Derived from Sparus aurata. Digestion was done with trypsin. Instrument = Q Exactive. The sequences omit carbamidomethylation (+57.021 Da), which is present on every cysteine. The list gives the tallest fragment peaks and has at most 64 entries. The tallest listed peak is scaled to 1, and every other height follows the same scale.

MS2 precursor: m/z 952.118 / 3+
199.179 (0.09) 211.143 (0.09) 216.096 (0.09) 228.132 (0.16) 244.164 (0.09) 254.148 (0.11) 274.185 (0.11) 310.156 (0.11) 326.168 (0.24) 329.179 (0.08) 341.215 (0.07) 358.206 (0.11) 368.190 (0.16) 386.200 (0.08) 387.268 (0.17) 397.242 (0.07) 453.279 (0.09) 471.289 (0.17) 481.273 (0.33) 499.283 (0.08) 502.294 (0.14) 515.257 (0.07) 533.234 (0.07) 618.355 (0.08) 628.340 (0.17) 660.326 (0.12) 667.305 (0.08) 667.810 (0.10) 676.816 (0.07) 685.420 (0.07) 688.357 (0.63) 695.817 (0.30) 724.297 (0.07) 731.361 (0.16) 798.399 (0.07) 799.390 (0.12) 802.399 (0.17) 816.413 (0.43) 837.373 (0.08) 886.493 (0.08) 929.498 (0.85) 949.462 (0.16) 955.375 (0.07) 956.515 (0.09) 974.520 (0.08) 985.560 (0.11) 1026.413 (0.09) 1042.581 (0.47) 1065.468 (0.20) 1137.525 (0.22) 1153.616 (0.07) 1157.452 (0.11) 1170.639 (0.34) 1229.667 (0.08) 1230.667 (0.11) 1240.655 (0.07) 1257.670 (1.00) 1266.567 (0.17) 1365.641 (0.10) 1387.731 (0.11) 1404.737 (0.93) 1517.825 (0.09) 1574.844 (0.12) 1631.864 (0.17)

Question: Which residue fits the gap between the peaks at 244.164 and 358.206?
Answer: The spacing comes out at 114.042. That corresponds to asparagine (N), residue mass 114.043.

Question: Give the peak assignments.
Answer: 244.164 -> y2, 358.206 -> y3, 660.326 -> y6, 731.361 -> y7, 802.399 -> y8, 949.462 -> y9, 1137.525 -> y11, 1266.567 -> y12, 1365.641 -> y13, 724.297 -> b6, 837.373 -> b7, 1065.468 -> b9, 533.234 -> b9^2+, 695.817 -> b12^2+

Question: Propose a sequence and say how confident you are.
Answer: PSTHDWINNPLDVVEGMFAASQSNPK, near certain, 99%